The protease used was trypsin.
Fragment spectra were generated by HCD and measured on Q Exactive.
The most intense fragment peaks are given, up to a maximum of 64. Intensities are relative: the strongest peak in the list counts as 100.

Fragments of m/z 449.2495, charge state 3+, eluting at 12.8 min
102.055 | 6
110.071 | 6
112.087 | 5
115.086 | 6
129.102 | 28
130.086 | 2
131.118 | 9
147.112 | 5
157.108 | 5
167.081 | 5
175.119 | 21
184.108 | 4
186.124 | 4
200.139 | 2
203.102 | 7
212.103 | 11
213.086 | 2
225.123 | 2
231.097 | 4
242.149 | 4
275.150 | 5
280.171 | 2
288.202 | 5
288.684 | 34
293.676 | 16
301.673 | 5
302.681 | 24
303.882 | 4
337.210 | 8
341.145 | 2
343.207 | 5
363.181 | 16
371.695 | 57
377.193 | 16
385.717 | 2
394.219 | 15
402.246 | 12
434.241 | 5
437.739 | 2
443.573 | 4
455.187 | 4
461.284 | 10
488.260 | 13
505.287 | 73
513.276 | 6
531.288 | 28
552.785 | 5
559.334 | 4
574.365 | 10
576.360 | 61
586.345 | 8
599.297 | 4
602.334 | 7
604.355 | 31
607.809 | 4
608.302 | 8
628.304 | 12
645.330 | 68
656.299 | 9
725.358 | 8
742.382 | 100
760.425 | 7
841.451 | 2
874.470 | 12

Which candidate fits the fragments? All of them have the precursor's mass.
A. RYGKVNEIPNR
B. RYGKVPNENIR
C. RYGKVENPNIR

Answer: B
Matched b and y ion counts: 8 for A, 12 for B and 10 for C.

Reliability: near certain, 99%
Annotation: 102.055 imm(E); 112.087 imm(R-NH3); 157.108 y1-H2O; 175.119 y1; 184.108 internal PN-CO; 186.124 internal GK; 212.103 internal PN; 288.202 y2; 293.676 b5-H2O++; 302.681 b5++; 341.145 internal PNE; 363.181 y6-NH3++; 371.695 y6++; 377.193 b3; 402.246 y3; 443.573 parent-NH3+++; 455.187 internal PNEN; 488.260 b4-NH3; 505.287 b4; 513.276 y4-H2O; 531.288 y4; 576.360 a5; 586.345 b5-H2O; 604.355 b5; 628.304 y5-NH3; 645.330 y5; 725.358 y6-NH3; 742.382 y6; 841.451 y7